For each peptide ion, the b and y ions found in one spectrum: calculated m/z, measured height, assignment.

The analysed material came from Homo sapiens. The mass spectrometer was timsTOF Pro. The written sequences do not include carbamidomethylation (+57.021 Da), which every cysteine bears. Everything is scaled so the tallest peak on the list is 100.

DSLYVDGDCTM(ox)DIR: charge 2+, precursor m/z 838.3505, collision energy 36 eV
288.2030 83 y2
316.1503 65 b3
403.2299 59 y3
479.2137 100 b4
550.2654 41 y4
578.2820 93 b5
651.3130 41 y5
693.3090 55 b6
750.3304 17 b7
811.3437 55 y6
865.3574 28 b8
926.3706 78 y7
983.3921 55 y8
1098.4191 55 y9
1197.4874 58 y10
1360.5508 42 y11
1388.4980 40 b12
1501.5822 24 b13

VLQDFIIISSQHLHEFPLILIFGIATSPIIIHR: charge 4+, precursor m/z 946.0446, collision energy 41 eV
312.1779 50 y2
418.2610 95 y7(2+)
425.2619 24 y3
538.3460 51 y4
603.3137 75 b5
651.4301 57 y5
662.8904 79 y12(2+)
716.3978 63 b6
748.4828 100 y6
816.4489 92 b14(2+)
835.5148 48 y7
880.9702 53 b15(2+)
936.5625 80 y8
954.5043 63 b16(2+)
1007.5997 8 y9
1116.1147 37 b19(2+)
1116.6299 32 b10
1177.7052 19 y11

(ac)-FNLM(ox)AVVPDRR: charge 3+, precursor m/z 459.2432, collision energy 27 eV
272.1535 100 y4(2+)
371.2219 63 y6(2+)
480.2582 75 y8(2+)
642.3682 48 y5
734.3542 38 b6
930.4753 40 b8
959.5091 67 y8

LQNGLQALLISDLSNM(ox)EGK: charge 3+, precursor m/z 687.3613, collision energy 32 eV
594.2552 77 y5
654.3569 51 b6
668.3448 100 y12(2+)
681.2872 42 y6
725.3940 76 b7
838.4781 38 b8
909.3982 21 y8
996.4302 32 y9
1109.5143 15 y10

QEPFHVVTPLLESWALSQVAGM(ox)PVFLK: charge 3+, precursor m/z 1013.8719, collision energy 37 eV
407.2653 43 y3
603.3865 94 y5
695.8719 80 b12(2+)
750.4219 22 y6
807.4433 100 y7
832.4276 47 b14(2+)
837.4254 31 b7
867.9461 91 b15(2+)
878.4804 59 y8
924.4882 53 b16(2+)
938.4730 20 b8
968.0042 42 b17(2+)
977.5488 44 y9
1032.0334 97 b18(2+)
1081.5676 67 b19(2+)
1105.6074 6 y10
1117.0862 35 b20(2+)
1145.5969 46 b21(2+)
1192.6394 40 y11
1219.1146 40 b22(2+)
1305.7235 19 y12
1376.7606 33 y13
1390.7095 51 b25(2+)
1391.7537 27 y25(2+)

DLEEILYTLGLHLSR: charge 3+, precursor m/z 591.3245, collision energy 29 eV
358.1609 36 b3
375.2350 34 y3
398.2454 68 y7(2+)
448.7693 52 y8(2+)
487.2035 66 b4
512.2939 86 y4
530.3009 71 y9(2+)
586.8430 62 y10(2+)
625.3780 48 y5
682.3995 65 y6
707.9062 100 y12(2+)
772.4276 42 y13(2+)
795.4835 52 y7
896.5312 54 y8
1059.5946 46 y9

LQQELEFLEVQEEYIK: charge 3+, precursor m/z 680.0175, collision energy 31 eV
242.1499 66 b2
260.1969 60 y2
370.2085 29 b3
405.2056 43 y6(2+)
423.2602 33 y3
454.7398 59 y7(2+)
499.2511 45 b4
519.2611 33 y8(2+)
552.3028 54 y4
575.8032 86 y9(2+)
612.3351 45 b5
649.3373 29 y10(2+)
681.3454 66 y5
713.8586 26 y11(2+)
741.3777 51 b6
809.4039 89 y6
888.4462 100 b7
908.4724 50 y7
1001.5302 37 b8
1037.5150 25 y8
1130.5729 21 b9
1150.5990 20 y9
1297.6675 25 y10

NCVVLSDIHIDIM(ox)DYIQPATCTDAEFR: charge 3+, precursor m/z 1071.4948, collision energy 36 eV
584.2586 11 y10(2+)
648.2879 69 y11(2+)
786.3616 100 y13(2+)
788.3607 31 b7
821.3842 40 b14(2+)
959.4579 39 b16(2+)
1023.4872 62 b17(2+)
1070.4572 29 y9
1107.5321 36 b19(2+)
1158.0559 30 b20(2+)
1167.5099 64 y10

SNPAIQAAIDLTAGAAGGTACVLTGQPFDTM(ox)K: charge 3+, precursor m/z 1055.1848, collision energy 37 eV
395.1959 43 y3
682.3519 9 b7
754.3440 55 y6
866.4730 24 b9
939.4241 36 y8
981.5000 66 b10
1040.4717 12 y9
1252.6241 25 y11
1323.6903 40 b14
1341.1490 100 y27(2+)
1394.7274 100 b15

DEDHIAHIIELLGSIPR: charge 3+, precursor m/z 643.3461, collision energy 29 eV
409.6750 100 b7(2+)
472.2878 82 y4
497.1627 87 b4
529.3093 74 y5
587.2804 91 b10(2+)
610.2467 26 b5
642.3933 60 y6
643.8224 62 b11(2+)
884.5200 79 y8
997.6041 28 y9

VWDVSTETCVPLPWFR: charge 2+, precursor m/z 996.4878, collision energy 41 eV
286.1550 38 b2
322.1874 47 y2
401.1819 47 b3
500.2504 31 b4
587.2824 24 b5
605.3195 75 y4
718.4035 29 y5
815.4563 100 y6
817.3727 26 b7
914.5247 38 y7
918.4203 34 b8
1074.5553 27 y8
1078.4509 24 b9
1175.6030 12 y9
1177.5194 20 b10
1304.6456 32 y10
1387.6562 17 b12
1405.6932 22 y11